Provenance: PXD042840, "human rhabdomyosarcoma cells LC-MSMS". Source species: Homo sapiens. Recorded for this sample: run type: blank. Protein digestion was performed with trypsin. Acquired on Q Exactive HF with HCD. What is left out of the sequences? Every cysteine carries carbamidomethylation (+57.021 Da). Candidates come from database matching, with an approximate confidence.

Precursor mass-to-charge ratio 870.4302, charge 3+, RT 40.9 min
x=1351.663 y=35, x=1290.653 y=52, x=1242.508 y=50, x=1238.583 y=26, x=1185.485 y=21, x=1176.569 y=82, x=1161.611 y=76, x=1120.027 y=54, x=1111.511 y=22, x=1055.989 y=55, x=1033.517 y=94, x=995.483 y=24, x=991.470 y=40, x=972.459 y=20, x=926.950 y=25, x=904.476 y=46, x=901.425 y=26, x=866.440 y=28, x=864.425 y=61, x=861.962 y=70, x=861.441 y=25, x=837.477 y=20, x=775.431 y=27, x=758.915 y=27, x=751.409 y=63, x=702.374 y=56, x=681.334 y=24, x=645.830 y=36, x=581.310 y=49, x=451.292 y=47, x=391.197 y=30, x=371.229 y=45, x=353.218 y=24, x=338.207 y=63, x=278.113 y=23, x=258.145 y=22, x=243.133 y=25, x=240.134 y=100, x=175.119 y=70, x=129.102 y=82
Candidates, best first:
1) EKLQEEMLQREEAEN[Deamidated]TLQSFR	fairly confident, 90%
PTMs: deamidation on N15; Chemical formula: C109H177N31O41S; Explained intensity: 42%; Protein: Vimentin (VIM, P08670); Organism: Homo sapiens; Observed mass: 2608.269 Da; Residues whose order the peaks leave open: E1-K2, L8-A13, T16-F20
Fragment matches:
y1 175.119
y6 751.409
y7 866.440
y8 995.483
y14^2 861.441
y15^2 926.950
y16^2 991.470
y17^2 1055.989
y18^2 1120.027
y19^2 1176.569
b2 258.145
b3 371.229
y18-17^2 1111.511
b2-18 240.134
b3-18 353.218
precursor-18^3 864.425